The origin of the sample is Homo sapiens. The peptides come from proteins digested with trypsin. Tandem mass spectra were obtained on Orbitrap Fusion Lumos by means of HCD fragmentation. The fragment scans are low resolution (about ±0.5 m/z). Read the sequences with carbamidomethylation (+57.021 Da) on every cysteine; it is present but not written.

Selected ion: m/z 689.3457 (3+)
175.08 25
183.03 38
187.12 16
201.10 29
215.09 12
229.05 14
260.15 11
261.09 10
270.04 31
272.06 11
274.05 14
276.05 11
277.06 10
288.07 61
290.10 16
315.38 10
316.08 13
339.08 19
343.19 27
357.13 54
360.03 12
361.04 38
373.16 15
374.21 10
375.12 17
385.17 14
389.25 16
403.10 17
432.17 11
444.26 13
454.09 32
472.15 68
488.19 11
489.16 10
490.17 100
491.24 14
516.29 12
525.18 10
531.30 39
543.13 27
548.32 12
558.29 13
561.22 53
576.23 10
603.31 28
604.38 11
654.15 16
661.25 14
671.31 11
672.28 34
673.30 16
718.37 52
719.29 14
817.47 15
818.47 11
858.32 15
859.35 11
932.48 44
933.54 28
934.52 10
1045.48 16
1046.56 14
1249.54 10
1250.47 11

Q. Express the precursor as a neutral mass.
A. Computed: 2065.015 Da. Method: (m/z − 1.00728) × 3.

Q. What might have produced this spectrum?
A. GDGANPFQAYLDVDLTLTR
Probability: 99%

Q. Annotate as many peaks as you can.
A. y1 at 175.08, y2 at 276.05, y3 at 389.25, y4 at 490.17, y4 M+1 at 491.24, y5 at 603.31, y5 M+1 at 604.38, y6 at 718.37, y6 M+1 at 719.29, y7 at 817.47, b9 at 858.32, y8 at 932.48, y8 M+1 at 933.54, y9 at 1045.48, y9 M+1 at 1046.56, b12 at 1249.54

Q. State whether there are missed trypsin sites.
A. Zero missed sites.